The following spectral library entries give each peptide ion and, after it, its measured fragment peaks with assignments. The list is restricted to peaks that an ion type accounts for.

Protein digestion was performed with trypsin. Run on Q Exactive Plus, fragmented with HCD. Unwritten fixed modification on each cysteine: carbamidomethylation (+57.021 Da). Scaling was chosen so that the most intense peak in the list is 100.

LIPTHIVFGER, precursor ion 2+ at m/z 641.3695
110.071;34 = immonium H
120.080;12 = immonium F
158.090;3 = y1-NH3+
171.111;12 = int PT-CO
175.118;20 = y1+
199.106;11 = int PT
199.179;79 = a2+
223.154;11 = int HI-CO
227.174;17 = b2+
239.112;9 = int TH
251.148;14 = int HI
318.154;13 = int PTH-H2O
336.164;26 = int PTH
344.154;3 = y3-NH3+
352.196;5 = int THI
361.181;10 = y3+
429.232;99 = y7++
449.248;17 = int IPTH
470.750;4 = y8-H2O++
479.755;28 = y8++
491.221;3 = y4-NH3+
508.248;29 = y4+
519.275;11 = y9-H2O++
528.282;100 = y9++
548.317;8 = int PTHIV
562.331;3 = b5+
584.822;7 = y10++
607.316;85 = y5+
695.382;4 = int PTHIVF
720.399;73 = y6+
857.456;35 = y7+
958.505;21 = y8+
1037.551;5 = y9-H2O+
1055.556;98 = y9+
Match confidence: 99%